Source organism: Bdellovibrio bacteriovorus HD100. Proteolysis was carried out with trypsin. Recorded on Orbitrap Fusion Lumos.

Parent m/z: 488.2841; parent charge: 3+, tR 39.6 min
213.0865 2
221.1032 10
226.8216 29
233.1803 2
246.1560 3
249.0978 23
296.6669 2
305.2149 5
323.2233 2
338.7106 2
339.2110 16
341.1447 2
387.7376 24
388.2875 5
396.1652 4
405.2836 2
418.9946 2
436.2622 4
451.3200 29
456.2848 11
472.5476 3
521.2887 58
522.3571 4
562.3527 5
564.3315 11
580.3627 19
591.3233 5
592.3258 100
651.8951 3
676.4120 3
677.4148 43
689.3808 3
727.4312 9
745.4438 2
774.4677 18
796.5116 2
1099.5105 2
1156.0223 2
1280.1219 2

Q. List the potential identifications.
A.
* (tmtpro)-TDAPPPEK(tmtpro) | confident, 99%

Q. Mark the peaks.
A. 451.3200 y(1) +K(tmtpro), 580.3627 y(2) +E, 677.4148 y(3) +P, 339.2110 y(3)^2, 774.4677 y(4) +P, 387.7376 y(4)^2, 436.2622 y(5)^2 +P, 521.2887 b(2) +(tmtpro)-TD, 592.3258 b(3) +A, 689.3808 b(4) +P, 562.3527 y(2)-18, 564.3315 a(3), 305.2149 whole tag

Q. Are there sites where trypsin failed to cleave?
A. No site was missed.

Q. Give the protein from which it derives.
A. Schlafen group 3-like DNA/RNA helicase domain-containing protein (Bd2676, Q6MJU2), residues 323 to 330.

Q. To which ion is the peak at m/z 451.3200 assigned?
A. What appears at m/z 451.3200 is y(1), namely the last residue (K), charge 1+.

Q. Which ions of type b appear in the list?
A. b2, b3 and b4.